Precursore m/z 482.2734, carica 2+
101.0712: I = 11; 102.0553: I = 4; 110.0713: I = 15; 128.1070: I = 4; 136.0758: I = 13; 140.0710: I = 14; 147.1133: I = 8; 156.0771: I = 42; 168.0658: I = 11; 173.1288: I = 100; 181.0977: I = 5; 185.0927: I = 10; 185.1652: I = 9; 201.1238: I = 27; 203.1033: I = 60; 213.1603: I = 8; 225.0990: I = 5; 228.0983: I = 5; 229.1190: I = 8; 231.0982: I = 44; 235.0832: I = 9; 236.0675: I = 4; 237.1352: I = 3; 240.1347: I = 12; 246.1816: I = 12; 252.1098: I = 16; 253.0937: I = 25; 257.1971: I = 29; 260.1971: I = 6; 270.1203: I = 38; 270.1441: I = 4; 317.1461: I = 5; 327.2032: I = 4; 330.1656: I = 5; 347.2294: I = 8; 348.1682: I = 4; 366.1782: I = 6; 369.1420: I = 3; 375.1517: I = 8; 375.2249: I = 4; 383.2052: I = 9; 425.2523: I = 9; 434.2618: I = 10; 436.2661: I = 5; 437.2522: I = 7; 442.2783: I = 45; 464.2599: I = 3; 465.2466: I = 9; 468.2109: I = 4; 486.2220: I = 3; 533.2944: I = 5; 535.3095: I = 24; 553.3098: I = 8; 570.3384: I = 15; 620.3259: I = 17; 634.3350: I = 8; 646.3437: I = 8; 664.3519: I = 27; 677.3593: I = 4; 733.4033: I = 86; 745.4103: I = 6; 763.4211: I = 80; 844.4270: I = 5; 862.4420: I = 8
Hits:
1) TVVETSSLK | 99%
Chemical formula: C41H74N10O16; Matched intensity: 31%; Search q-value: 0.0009; Protein match: 116 kDa U5 small nuclear ribonucleoprotein component (EFTUD2, Q15029); Residues: 665-673; Taxon: Homo sapiens; Residues the ladder does not order: T1-V2
Ion assignments: [(102.0553, "immonium E"), (147.1133, "y1"), (173.1288, "a2"), (201.1238, "b2"), (260.1971, "y2"), (330.1656, "int. VET"), (347.2294, "y3"), (434.2618, "y4"), (535.3095, "y5"), (646.3437, "y6-18"), (664.3519, "y6"), (745.4103, "y7-18"), (763.4211, "y7")]
Probable second peptide in the scan: TEYQPRAV (2+), giving b2 231.0982, y4 442.2783, y5 570.3384, y6 733.4033, y7 862.4420

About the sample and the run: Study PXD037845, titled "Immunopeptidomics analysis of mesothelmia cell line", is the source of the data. Source species: Homo sapiens. These peptides were analyzed without prior protease digestion. MS used: Orbitrap Fusion.